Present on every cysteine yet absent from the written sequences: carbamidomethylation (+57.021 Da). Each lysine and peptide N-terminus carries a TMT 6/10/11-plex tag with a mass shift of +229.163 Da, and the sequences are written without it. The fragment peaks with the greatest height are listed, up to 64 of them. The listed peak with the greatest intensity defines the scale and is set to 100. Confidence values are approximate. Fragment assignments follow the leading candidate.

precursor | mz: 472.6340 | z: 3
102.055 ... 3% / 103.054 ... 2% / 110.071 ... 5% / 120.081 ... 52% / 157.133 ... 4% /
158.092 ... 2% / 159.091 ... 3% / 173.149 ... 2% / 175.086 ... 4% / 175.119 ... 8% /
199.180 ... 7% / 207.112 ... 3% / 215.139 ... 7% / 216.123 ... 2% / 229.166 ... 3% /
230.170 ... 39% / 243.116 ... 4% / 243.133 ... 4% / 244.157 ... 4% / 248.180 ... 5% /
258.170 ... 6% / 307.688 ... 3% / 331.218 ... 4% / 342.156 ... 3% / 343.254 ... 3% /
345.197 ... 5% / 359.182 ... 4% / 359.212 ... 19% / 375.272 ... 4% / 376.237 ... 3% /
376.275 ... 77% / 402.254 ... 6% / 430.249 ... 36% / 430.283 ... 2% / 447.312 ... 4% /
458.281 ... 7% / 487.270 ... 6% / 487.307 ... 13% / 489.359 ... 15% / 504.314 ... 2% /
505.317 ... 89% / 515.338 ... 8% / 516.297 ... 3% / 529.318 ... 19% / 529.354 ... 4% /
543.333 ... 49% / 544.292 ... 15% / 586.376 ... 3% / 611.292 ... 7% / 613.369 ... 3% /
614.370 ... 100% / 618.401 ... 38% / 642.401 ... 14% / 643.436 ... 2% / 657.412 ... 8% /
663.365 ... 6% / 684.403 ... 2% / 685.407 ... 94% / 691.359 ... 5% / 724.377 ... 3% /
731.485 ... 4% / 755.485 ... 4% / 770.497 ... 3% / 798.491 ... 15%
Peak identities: [(376.275, "y_1"), (505.317, "y_2"), (618.401, "y_3"), (731.485, "y_4"), (359.212, "b_1"), (430.249, "b_2"), (543.333, "b_3"), (614.370, "b_4"), (685.407, "b_5"), (798.491, "b_6"), (487.307, "y_2-H2O"), (244.157, "y_2-H2O++"), (331.218, "a_1"), (402.254, "a_2"), (515.338, "a_3"), (586.376, "a_4"), (657.412, "a_5"), (770.497, "a_6"), (215.139, "int LE-CO"), (243.133, "int LE"), (102.055, "E immonium"), (230.170, "intact tag")]
Ranking: {"EAIAALLEK": "99%"}
Mods: only the fixed ones | Matched intensity: 71% | Backbone bonds with an ion: 8 of 8 | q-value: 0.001 | Order not shown by the fragments: none

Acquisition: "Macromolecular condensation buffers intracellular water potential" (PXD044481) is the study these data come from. The biological source of the sample is Mus musculus. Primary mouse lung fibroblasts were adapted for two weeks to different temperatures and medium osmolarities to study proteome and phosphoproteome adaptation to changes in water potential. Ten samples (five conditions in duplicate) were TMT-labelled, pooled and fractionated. Sample details: material: primary lung fibroblasts; tmt channels: control, hypoosmotic, hyperosmotic, low temperature, high temperature (duplicates) mixed in one run. Proteins were digested with trypsin. Instrument = Q Exactive; fragmentation = HCD.